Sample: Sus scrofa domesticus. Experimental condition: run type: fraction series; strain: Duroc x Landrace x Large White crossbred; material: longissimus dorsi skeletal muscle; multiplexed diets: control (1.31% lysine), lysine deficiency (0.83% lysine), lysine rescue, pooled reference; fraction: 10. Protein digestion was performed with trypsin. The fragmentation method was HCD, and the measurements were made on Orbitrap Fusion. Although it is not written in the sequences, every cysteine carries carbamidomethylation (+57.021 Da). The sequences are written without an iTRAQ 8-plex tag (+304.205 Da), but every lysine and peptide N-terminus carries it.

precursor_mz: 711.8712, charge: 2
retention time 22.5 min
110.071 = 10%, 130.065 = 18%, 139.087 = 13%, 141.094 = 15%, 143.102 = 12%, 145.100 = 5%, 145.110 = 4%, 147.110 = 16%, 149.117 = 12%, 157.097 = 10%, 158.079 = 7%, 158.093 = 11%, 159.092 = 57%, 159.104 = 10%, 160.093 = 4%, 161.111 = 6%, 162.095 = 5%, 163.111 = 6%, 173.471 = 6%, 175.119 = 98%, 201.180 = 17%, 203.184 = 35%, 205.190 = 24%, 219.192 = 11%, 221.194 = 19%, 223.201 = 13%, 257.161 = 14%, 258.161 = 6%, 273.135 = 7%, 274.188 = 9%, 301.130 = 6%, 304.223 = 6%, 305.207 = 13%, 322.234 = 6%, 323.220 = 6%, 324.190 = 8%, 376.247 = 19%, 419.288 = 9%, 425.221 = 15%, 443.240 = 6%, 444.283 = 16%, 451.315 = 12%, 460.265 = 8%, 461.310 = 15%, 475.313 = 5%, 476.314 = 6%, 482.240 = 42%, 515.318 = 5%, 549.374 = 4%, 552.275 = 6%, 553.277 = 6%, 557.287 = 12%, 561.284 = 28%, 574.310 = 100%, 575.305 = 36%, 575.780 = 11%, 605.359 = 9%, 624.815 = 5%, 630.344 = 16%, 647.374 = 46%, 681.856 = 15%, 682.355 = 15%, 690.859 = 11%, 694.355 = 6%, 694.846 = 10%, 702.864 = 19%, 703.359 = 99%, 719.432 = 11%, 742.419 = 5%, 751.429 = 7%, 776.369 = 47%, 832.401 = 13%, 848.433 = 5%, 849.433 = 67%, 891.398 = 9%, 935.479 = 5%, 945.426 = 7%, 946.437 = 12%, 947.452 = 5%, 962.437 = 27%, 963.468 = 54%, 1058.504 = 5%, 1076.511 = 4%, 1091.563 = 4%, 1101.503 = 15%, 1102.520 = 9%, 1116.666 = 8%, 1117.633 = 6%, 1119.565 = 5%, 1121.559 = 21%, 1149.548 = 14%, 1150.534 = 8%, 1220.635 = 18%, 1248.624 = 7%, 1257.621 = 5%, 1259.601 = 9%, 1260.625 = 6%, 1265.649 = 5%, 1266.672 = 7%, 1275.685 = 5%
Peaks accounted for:
y1-NH3: 158.093
W immonium: 159.092
y1: 175.119
y2-NH3: 257.161
NW-CO internal: 273.135
y2: 274.188
NW internal: 301.130
b5++: 425.221
y3-NH3: 443.240
y3: 460.265
b1: 461.310
b6++: 482.240
b2-NH3: 515.318
y4-NH3: 557.287
y4: 574.310
b8++: 624.815
b3-NH3: 630.344
b3: 647.374
p-H2O++: 702.864
p-NH3++: 703.359
y6: 776.369
b5-NH3: 832.401
b5: 849.433
y7: 891.398
a6: 935.479
b6-NH3: 946.437
y8: 962.437
b6: 963.468
a7: 1121.559
b7: 1149.548
a8: 1220.635
b8: 1248.624
ID: RADSDNWVR
Est. probability: 99%
Other candidates: none
Modified residues: only the fixed ones
Theoretical neutral mass: 1421.7318 Da
Explained intensity: 56%
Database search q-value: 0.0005
Observed mass: 1421.728 Da
Stretches of unproven order: S4-D5